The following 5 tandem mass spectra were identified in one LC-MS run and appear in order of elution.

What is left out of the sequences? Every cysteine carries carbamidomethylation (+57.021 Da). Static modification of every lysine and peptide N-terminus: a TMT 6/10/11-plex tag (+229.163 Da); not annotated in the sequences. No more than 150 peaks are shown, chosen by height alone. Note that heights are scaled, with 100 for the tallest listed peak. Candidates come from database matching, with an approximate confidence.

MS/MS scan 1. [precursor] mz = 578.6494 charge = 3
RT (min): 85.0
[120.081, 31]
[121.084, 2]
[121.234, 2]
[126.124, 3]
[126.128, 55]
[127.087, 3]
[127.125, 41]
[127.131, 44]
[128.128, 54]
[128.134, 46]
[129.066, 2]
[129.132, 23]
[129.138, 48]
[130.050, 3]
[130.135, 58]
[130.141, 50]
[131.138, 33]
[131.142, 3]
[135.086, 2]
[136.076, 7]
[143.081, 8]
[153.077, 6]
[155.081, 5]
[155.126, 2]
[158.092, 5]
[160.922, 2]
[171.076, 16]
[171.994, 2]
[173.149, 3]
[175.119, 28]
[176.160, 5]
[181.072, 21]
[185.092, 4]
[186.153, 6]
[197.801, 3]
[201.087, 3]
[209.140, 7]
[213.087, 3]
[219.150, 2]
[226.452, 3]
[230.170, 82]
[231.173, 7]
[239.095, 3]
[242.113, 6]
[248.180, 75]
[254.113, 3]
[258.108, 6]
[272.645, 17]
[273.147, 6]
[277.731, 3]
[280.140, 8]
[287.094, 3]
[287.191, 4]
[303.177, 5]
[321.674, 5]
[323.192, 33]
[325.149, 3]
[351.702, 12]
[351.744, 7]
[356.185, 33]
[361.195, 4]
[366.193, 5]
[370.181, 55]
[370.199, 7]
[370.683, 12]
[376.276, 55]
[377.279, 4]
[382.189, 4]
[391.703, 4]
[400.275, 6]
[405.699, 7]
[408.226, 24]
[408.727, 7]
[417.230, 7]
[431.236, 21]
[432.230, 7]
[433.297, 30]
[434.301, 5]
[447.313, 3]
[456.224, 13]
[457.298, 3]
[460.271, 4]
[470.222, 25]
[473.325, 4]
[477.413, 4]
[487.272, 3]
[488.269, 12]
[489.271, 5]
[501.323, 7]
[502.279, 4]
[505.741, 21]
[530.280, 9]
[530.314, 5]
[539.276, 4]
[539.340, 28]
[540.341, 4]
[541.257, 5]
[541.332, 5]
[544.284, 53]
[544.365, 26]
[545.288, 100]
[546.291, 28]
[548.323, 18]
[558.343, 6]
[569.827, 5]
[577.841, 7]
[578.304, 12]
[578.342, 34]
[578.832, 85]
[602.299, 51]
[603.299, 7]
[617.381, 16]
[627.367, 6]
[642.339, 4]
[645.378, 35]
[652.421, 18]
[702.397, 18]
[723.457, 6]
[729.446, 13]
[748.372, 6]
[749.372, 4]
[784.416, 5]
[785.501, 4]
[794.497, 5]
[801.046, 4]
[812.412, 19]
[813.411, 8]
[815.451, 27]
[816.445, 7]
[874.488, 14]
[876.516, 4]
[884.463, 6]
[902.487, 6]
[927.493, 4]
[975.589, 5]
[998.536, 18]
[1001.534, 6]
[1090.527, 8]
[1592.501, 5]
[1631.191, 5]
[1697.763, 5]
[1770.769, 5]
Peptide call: QEDHAEAALYK via the M+1 peak
Probability: 99%
Modified residues: only the fixed ones; Elemental formula: C71[13C]8H123N17[15N]2O24; Calculated mass: 1731.9197 Da; Intensity explained: 40%; Precursor neutral mass: 1732.926 Da (M+1 peak)
Marked peaks: 376.28 -> y1 | 539.34 -> y2 | 652.42 -> y3 | 723.46 -> y4 | 794.50 -> y5 | 487.27 -> b2 | 602.30 -> b3 | 370.18 -> b4²⁺ | 405.70 -> b5²⁺ | 470.22 -> b6²⁺ | 505.74 -> b7²⁺ | 541.26 -> b8²⁺ | 136.08 -> Imm-Y | 230.17 -> whole tag | 126.12 -> reporter ion | 126.13 -> reporter ion | 127.13 -> reporter ion | 127.13 -> reporter ion | 128.13 -> reporter ion | 128.13 -> reporter ion | 129.13 -> reporter ion | 129.14 -> reporter ion | 130.14 -> reporter ion | 130.14 -> reporter ion | 131.14 -> reporter ion | 131.14 -> reporter ion | 231.17 -> whole tag isotope | 370.68 -> b4²⁺ isotope | 377.28 -> y1 isotope | 540.34 -> y2 isotope | 603.30 -> b3 isotope

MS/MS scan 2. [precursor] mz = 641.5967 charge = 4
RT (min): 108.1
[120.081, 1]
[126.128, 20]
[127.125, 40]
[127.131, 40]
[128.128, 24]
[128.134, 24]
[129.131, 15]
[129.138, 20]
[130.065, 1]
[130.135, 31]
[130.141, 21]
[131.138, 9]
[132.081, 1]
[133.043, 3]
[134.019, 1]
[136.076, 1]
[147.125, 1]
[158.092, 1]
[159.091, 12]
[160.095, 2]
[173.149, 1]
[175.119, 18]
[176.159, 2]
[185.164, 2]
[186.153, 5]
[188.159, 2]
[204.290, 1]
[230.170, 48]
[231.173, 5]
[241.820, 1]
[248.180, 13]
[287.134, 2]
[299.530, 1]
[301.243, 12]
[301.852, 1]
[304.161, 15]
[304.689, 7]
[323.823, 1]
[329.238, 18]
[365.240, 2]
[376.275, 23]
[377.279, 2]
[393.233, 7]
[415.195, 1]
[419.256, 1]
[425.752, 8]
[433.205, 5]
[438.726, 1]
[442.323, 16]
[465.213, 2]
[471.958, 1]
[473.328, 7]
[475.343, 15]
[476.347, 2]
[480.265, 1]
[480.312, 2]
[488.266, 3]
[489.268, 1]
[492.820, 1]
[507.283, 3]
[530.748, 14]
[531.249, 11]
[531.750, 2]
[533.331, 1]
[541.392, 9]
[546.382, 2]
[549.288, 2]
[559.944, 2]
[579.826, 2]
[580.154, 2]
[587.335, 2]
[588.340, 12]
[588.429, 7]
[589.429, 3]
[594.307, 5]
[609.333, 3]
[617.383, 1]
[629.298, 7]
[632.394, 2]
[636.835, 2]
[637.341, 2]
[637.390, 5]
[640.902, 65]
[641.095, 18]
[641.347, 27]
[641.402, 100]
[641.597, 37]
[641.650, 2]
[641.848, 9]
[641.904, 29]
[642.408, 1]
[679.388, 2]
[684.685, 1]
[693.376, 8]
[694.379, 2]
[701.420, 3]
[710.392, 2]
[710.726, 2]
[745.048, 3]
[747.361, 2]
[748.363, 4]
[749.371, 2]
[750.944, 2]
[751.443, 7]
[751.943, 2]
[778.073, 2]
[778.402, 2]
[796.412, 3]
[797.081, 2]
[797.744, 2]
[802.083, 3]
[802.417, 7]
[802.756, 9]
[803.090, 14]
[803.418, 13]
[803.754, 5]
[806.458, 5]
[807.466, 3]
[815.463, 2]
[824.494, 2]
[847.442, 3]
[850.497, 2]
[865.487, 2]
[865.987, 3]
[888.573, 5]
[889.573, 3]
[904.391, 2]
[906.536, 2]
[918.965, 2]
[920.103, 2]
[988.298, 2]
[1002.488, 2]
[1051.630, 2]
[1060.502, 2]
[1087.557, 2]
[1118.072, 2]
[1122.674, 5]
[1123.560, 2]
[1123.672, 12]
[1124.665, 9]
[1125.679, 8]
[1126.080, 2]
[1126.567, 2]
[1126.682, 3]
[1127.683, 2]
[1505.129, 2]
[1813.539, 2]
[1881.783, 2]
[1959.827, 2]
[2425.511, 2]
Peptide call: VIVCNTKLDNNWGREER via the M+2 peak
Probability: 99%
Modified residues: only the fixed ones; Elemental formula: C104[13C]8H183N31[15N]2O33S; Calculated mass: 2560.3586 Da; Intensity explained: 51%; Precursor neutral mass: 2562.358 Da (M+2 peak)
Marked peaks: 175.12 -> y1 | 304.16 -> y2 | 433.21 -> y3 | 530.75 -> y8²⁺ | 549.29 -> y11³⁺ | 745.05 -> y16³⁺ | 329.24 -> b1 | 442.32 -> b2 | 541.39 -> b3 | 701.42 -> b4 | 815.46 -> b5 | 637.39 -> b7²⁺ | 751.44 -> b9²⁺ | 865.49 -> b11²⁺ | 710.39 -> b14³⁺ | 158.09 -> y1-NH3 | 287.13 -> y2-NH3 | 415.20 -> y3-H2O | 629.30 -> y5-NH3 | 465.21 -> y7-NH3²⁺ | 1002.49 -> y14-NH3²⁺ | 301.24 -> a1 | 636.84 -> precursor-NH3⁴⁺ | 641.10 -> precursor⁴⁺ | 133.04 -> Imm-C(cam) | 159.09 -> Imm-W | 230.17 -> whole tag | 126.13 -> reporter ion | 127.13 -> reporter ion | 127.13 -> reporter ion | 128.13 -> reporter ion | 128.13 -> reporter ion | 129.13 -> reporter ion | 129.14 -> reporter ion | 130.14 -> reporter ion | 130.14 -> reporter ion | 131.14 -> reporter ion | 160.10 -> Imm-W isotope | 231.17 -> whole tag isotope | 531.25 -> y8²⁺ isotope | 531.75 -> y8²⁺ 2nd isotope | 641.35 -> precursor⁴⁺ isotope | 641.60 -> precursor⁴⁺ 2nd isotope | 641.85 -> precursor⁴⁺ 3rd isotope | 710.73 -> b14³⁺ isotope | 751.94 -> b9²⁺ isotope | 865.99 -> b11²⁺ isotope

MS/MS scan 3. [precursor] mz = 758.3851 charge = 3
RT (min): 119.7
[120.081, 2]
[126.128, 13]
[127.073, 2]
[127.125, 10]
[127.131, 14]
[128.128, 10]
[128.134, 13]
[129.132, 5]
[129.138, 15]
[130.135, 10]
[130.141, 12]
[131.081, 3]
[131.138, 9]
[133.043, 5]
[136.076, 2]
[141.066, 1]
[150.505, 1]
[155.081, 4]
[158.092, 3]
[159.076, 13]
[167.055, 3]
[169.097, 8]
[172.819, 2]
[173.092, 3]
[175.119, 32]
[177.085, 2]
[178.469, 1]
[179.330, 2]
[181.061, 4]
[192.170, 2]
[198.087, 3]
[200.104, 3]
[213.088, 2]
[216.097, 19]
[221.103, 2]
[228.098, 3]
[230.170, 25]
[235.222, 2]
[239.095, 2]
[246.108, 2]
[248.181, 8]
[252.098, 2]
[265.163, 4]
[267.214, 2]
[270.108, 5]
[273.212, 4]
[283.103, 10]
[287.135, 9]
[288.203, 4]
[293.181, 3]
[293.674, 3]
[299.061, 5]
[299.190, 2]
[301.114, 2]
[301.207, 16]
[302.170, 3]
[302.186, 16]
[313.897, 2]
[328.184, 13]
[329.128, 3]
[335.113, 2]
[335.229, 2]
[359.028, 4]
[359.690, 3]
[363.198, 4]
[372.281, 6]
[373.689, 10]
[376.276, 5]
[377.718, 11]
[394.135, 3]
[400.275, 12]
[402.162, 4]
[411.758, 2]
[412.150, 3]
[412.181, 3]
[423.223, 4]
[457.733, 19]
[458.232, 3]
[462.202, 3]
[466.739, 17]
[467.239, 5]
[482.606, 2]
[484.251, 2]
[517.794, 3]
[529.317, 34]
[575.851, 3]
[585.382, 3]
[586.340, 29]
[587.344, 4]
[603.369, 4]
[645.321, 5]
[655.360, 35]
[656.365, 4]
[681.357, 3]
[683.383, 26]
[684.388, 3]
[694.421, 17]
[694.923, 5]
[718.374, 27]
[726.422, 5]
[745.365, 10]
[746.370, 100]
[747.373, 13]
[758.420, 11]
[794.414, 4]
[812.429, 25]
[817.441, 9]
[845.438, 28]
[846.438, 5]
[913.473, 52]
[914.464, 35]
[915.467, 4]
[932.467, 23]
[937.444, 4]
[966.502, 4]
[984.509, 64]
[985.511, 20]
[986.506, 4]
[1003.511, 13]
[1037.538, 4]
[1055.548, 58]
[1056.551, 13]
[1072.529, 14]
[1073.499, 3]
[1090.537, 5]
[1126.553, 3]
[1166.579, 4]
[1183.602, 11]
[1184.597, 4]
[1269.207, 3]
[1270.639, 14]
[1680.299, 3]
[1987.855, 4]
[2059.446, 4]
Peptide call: AVEGCVSASQAATED[Dehydrated]GQLLR
Probability: 85%
Alternatives: another sequence or form (prob. 15%)
Modified residues: dehydration on D15; Elemental formula: C91[13C]4H158N27[15N]O34S; Calculated mass: 2272.1320 Da; Error: +0.6 ppm; Intensity explained: 73%; Precursor neutral mass: 2272.133 Da
Marked peaks: 175.12 -> y1 | 288.20 -> y2 | 683.38 -> y6 | 812.43 -> y7 | 913.47 -> y8 | 984.51 -> y9 | 1055.55 -> y10 | 1183.60 -> y11 | 1270.64 -> y12 | 937.44 -> y18²⁺ | 301.21 -> b1 | 400.28 -> b2 | 529.32 -> b3 | 586.34 -> b4 | 746.37 -> b5 | 845.44 -> b6 | 932.47 -> b7 | 1003.51 -> b8 | 1090.54 -> b9 | 158.09 -> y1-NH3 | 794.41 -> y7-H2O | 966.50 -> y9-H2O | 1037.54 -> y10-H2O | 1166.58 -> y11-NH3 | 914.46 -> b7-H2O | 1072.53 -> b9-H2O | 273.21 -> a1 | 372.28 -> a2 | 718.37 -> a5 | 817.44 -> a6 | 131.08 -> internal-SA-CO | 141.07 -> internal-SA-H2O | 155.08 -> internal-AT-H2O | 159.08 -> internal-SA | 173.09 -> internal-AT | 198.09 -> internal-SQ-H2O | 200.10 -> internal-QA | 216.10 -> internal-SQ | 228.10 -> internal-SAS-H2O | 246.11 -> internal-SAS | 283.10 -> internal-D[Dehydrated]GQ | 287.14 -> internal-ASQ | 133.04 -> Imm-C(cam) | 230.17 -> whole tag | 126.13 -> reporter ion | 127.13 -> reporter ion | 127.13 -> reporter ion | 128.13 -> reporter ion | 128.13 -> reporter ion | 129.13 -> reporter ion | 129.14 -> reporter ion | 130.14 -> reporter ion | 130.14 -> reporter ion | 131.14 -> reporter ion | 587.34 -> b4 isotope | 684.39 -> y6 isotope | 747.37 -> b5 isotope | 846.44 -> b6 isotope | 915.47 -> b7-H2O isotope | 985.51 -> y9 isotope | 986.51 -> y9 2nd isotope | 1056.55 -> y10 isotope | 1184.60 -> y11 isotope

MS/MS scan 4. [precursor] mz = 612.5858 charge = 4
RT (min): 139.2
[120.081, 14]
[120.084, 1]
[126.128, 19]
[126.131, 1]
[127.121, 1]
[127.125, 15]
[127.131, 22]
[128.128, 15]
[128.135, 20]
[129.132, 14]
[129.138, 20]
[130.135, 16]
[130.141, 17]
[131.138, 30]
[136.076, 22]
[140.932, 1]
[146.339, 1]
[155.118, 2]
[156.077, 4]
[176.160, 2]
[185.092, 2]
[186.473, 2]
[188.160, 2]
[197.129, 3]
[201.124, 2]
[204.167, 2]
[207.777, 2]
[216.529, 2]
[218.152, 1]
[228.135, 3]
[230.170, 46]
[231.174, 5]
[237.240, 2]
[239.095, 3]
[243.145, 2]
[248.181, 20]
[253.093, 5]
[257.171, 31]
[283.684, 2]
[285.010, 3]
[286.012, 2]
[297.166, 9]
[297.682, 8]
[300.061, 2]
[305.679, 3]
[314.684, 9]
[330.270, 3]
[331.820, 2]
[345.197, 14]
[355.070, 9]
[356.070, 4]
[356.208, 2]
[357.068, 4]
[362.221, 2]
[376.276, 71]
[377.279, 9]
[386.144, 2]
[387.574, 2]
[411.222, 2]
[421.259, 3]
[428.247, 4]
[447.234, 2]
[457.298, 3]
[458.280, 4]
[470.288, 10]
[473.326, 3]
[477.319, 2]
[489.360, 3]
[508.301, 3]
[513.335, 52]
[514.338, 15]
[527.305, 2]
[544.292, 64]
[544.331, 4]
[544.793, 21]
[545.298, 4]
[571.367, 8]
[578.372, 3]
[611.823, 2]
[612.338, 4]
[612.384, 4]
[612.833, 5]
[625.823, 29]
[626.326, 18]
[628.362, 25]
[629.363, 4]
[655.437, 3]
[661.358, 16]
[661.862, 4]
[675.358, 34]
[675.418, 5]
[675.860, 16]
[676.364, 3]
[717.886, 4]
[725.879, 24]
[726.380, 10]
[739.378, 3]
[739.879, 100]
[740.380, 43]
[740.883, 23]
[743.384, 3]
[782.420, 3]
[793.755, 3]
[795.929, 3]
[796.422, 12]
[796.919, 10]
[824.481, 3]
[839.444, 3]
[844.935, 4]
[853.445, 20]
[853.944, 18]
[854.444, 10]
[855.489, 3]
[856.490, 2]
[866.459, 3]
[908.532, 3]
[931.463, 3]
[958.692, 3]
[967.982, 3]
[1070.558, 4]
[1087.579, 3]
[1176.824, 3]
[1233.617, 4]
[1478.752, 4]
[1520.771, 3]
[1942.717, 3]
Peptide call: DLINRMDYVEINIDHK via the M+1 peak
Probability: 99%
Modified residues: only the fixed ones; Elemental formula: C102[13C]8H178N26[15N]2O32S; Calculated mass: 2445.3092 Da; Intensity explained: 78%; Precursor neutral mass: 2446.314 Da (M+1 peak)
Marked peaks: 376.28 -> y1 | 513.34 -> y2 | 257.17 -> y2²⁺ | 628.36 -> y3 | 314.68 -> y3²⁺ | 855.49 -> y5 | 428.25 -> y5²⁺ | 345.20 -> b1 | 458.28 -> b2 | 571.37 -> b3 | 421.26 -> b5²⁺ | 1087.58 -> b7 | 544.29 -> b7²⁺ | 625.82 -> b8²⁺ | 675.36 -> b9²⁺ | 1478.75 -> b10 | 739.88 -> b10²⁺ | 796.42 -> b11²⁺ | 853.45 -> b12²⁺ | 305.68 -> y3-H2O²⁺ | 362.22 -> y4-H2O²⁺ | 824.48 -> b5-NH3 | 1070.56 -> b7-NH3 | 1233.62 -> b8-NH3 | 844.94 -> b12-NH3²⁺ | 612.34 -> precursor⁴⁺ | 228.14 -> internal-IN | 253.09 -> internal-DH | 136.08 -> Imm-Y | 230.17 -> whole tag | 126.13 -> reporter ion | 126.13 -> reporter ion | 127.12 -> reporter ion | 127.13 -> reporter ion | 127.13 -> reporter ion | 128.13 -> reporter ion | 128.14 -> reporter ion | 129.13 -> reporter ion | 129.14 -> reporter ion | 130.14 -> reporter ion | 130.14 -> reporter ion | 131.14 -> reporter ion | 231.17 -> whole tag isotope | 377.28 -> y1 isotope | 514.34 -> y2 isotope | 544.79 -> b7²⁺ isotope | 545.30 -> b7²⁺ 2nd isotope | 626.33 -> b8²⁺ isotope | 629.36 -> y3 isotope | 675.86 -> b9²⁺ isotope | 676.36 -> b9²⁺ 2nd isotope | 740.38 -> b10²⁺ isotope | 740.88 -> b10²⁺ 2nd isotope | 796.92 -> b11²⁺ isotope | 853.94 -> b12²⁺ isotope | 854.44 -> b12²⁺ 2nd isotope | 856.49 -> y5 isotope

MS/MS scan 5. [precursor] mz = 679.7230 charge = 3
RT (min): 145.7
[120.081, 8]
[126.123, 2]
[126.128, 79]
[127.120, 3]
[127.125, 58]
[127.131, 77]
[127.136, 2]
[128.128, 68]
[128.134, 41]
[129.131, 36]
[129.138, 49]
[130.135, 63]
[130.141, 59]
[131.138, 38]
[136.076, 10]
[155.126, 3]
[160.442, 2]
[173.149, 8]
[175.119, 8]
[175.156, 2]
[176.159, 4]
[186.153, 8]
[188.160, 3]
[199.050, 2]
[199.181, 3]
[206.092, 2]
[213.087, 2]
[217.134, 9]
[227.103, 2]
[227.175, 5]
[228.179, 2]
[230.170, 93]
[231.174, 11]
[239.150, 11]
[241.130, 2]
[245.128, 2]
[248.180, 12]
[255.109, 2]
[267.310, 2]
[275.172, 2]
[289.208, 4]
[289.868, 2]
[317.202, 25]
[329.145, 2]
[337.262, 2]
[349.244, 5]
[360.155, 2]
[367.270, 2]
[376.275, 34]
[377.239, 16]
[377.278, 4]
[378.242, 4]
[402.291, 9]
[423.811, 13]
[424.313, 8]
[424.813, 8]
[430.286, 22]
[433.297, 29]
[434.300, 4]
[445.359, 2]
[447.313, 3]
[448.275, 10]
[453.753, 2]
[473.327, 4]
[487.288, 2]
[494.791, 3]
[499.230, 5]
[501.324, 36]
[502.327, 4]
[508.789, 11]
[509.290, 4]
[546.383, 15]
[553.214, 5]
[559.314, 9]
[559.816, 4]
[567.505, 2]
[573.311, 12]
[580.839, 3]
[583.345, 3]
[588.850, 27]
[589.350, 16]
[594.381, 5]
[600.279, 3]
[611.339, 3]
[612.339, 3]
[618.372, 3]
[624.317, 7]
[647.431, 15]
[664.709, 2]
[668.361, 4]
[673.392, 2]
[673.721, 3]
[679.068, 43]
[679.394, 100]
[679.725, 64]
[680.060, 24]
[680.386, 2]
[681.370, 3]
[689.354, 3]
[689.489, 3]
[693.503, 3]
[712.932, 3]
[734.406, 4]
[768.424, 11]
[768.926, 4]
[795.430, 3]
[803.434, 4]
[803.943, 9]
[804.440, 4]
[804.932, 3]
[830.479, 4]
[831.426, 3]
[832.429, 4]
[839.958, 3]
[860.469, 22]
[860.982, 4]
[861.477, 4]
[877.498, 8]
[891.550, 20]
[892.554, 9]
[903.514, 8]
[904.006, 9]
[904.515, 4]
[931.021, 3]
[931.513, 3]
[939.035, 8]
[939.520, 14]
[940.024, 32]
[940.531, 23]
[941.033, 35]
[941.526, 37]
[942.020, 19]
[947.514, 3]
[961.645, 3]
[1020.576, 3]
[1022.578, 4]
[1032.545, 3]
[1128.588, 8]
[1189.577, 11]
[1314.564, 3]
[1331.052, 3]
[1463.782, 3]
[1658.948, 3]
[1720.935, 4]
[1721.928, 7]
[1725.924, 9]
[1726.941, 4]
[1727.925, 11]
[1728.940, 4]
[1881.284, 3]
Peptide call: SLAPFDREPFTLGK via the M+1 peak
Probability: 99%
Modified residues: only the fixed ones; Elemental formula: C89[13C]8H152N20[15N]2O25; Calculated mass: 2035.1508 Da; Intensity explained: 67%; Precursor neutral mass: 2036.147 Da (M+1 peak)
Marked peaks: 376.28 -> y1 | 433.30 -> y2 | 546.38 -> y3 | 647.43 -> y4 | 891.55 -> y6 | 588.85 -> y8²⁺ | 768.42 -> y11²⁺ | 803.94 -> y12²⁺ | 317.20 -> b1 | 430.29 -> b2 | 501.32 -> b3 | 860.47 -> b6 | 508.79 -> b7²⁺ | 573.31 -> b8²⁺ | 795.43 -> y12-NH3²⁺ | 1128.59 -> b8-NH3 | 289.21 -> a1 | 402.29 -> a2 | 473.33 -> a3 | 673.39 -> precursor-H2O³⁺ | 679.39 -> precursor³⁺ | 360.16 -> internal-PFD | 120.08 -> Imm-F | 230.17 -> whole tag | 126.12 -> reporter ion | 126.13 -> reporter ion | 127.12 -> reporter ion | 127.13 -> reporter ion | 127.13 -> reporter ion | 127.14 -> reporter ion | 128.13 -> reporter ion | 128.13 -> reporter ion | 129.13 -> reporter ion | 129.14 -> reporter ion | 130.14 -> reporter ion | 130.14 -> reporter ion | 131.14 -> reporter ion | 231.17 -> whole tag isotope | 377.28 -> y1 isotope | 434.30 -> y2 isotope | 502.33 -> b3 isotope | 509.29 -> b7²⁺ isotope | 589.35 -> y8²⁺ isotope | 673.72 -> precursor-H2O³⁺ isotope | 679.73 -> precursor³⁺ isotope | 680.06 -> precursor³⁺ 2nd isotope | 768.93 -> y11²⁺ isotope | 804.44 -> y12²⁺ isotope | 861.48 -> b6 isotope | 892.55 -> y6 isotope

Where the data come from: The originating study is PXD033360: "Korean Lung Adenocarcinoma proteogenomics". Source organism: Homo sapiens. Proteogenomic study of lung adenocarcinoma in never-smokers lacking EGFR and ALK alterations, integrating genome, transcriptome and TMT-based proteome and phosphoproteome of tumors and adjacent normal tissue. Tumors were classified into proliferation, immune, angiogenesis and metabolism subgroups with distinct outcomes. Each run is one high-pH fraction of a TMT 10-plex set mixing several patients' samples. Sample details: material: lung tissue; clinical group: never-smoker lung adenocarcinoma without EGFR or ALK alteration; extract: tryptic peptides, high-pH reversed-phase fraction, global proteome; fraction: 12. Digestion of the proteins employed trypsin. Tandem mass spectra were obtained on Q Exactive by means of HCD fragmentation.